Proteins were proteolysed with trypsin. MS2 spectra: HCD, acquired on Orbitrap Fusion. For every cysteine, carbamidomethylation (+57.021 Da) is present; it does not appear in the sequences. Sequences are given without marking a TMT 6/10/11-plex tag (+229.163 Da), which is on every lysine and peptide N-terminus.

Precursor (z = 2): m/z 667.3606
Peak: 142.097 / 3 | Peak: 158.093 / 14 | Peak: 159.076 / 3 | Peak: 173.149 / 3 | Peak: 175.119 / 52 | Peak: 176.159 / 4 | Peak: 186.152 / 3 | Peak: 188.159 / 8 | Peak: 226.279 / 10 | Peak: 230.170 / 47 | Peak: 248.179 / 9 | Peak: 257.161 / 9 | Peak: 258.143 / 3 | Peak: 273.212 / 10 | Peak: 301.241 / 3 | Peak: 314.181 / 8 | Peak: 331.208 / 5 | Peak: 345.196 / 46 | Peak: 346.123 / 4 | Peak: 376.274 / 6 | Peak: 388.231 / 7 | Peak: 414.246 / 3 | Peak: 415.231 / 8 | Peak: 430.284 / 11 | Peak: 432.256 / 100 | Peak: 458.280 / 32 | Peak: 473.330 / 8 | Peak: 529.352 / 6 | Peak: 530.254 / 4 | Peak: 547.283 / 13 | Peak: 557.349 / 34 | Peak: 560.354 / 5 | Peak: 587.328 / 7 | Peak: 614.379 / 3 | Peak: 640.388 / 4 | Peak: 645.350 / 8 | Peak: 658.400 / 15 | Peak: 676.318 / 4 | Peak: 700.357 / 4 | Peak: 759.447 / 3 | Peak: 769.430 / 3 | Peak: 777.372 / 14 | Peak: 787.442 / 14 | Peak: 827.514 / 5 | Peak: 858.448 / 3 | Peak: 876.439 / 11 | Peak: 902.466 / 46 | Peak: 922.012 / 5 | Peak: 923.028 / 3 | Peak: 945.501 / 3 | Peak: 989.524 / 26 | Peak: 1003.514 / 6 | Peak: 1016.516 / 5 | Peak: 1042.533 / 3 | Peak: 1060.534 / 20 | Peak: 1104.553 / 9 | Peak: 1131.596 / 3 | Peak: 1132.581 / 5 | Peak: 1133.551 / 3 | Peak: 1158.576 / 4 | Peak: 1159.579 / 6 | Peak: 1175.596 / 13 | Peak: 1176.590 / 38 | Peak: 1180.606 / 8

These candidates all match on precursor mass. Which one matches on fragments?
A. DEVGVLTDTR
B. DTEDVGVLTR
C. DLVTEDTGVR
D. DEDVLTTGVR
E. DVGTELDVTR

Answer: C
Matched b and y ion counts: 3 for A, 4 for B, 16 for C, 8 for D and 3 for E.

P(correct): 99%
Peaks accounted for: 175.12: y(1)+; 331.21: y(3)+; 432.26: y(4)+; 547.28: y(5)+; 676.32: y(6)+; 777.37: y(7)+; 876.44: y(8)+; 989.52: y(9)+; 345.20: b(1)+; 458.28: b(2)+; 557.35: b(3)+; 658.40: b(4)+; 787.44: b(5)+; 902.47: b(6)+; 1003.51: b(7)+; 1060.53: b(8)+; 158.09: y(1)-NH3+; 257.16: y(2)-NH3+; 314.18: y(3)-NH3+; 414.25: y(4)-H2O+; 415.23: y(4)-NH3+; 530.25: y(5)-NH3+; 640.39: b(4)-H2O+; 769.43: b(5)-H2O+; 430.28: a(2)+; 529.35: a(3)+; 759.45: a(5)+; 159.08: int TG; 258.14: int TGV; 346.12: int TED; 230.17: whole tag